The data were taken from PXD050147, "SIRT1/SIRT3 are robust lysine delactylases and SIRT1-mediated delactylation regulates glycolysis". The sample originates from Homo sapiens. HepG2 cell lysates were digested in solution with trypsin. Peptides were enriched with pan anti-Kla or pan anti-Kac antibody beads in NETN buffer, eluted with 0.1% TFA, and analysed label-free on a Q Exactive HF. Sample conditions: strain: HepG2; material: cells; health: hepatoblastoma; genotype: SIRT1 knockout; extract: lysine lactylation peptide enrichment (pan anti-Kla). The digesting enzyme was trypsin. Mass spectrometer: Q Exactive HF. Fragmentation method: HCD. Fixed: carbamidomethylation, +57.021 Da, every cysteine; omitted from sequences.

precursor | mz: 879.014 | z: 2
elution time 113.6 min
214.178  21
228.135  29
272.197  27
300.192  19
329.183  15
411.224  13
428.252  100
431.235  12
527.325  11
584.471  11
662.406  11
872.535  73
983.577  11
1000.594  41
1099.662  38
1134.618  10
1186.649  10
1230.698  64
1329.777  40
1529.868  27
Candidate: VQK[Lactyl]VMVQPINLIFR
Certainty: more likely than not, 75%
Lower-ranked matches: something else, less likely, 25%
Annotated peaks:
  228.135 b2+
  272.197 internal K[Lactyl]V-CO
  300.192 internal K[Lactyl]V
  329.183 internal QK[Lactyl]
  411.224 b3-NH3+
  428.252 b3+
  431.235 internal K[Lactyl]VM
  527.325 b4+
  662.406 y5+
  872.535 y7+
  983.577 y8-NH3+
  1000.594 y8+
  1099.662 y9+
  1230.698 y10+
  1329.777 y11+
  1529.868 y12+